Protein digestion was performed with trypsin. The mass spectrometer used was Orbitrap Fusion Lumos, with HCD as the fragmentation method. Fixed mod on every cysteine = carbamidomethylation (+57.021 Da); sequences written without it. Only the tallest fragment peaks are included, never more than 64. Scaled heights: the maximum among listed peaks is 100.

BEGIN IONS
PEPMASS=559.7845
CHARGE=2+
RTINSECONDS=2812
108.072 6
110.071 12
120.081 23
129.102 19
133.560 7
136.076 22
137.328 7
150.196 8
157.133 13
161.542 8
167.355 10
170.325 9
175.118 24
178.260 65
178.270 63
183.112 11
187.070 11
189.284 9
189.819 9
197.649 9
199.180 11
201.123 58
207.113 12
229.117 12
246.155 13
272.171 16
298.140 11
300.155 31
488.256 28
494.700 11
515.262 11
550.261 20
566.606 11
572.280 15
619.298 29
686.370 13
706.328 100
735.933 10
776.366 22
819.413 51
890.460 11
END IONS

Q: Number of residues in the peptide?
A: It contains 11 residues.

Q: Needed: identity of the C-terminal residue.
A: Residue: arginine (R).

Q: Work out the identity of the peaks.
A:
175.118 → y1
187.070 → b2
300.155 → b3
488.256 → y5
619.298 → y6
706.328 → y7
819.413 → y8

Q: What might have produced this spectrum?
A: EGLLSMANAGR, secure

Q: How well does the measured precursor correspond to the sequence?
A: The computed m/z is 559.7848; the error is therefore -0.5 ppm.

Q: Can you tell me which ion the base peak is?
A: The signal at m/z 706.328 is annotated y7: the last 7 residues (SMANAGR), charge 1+.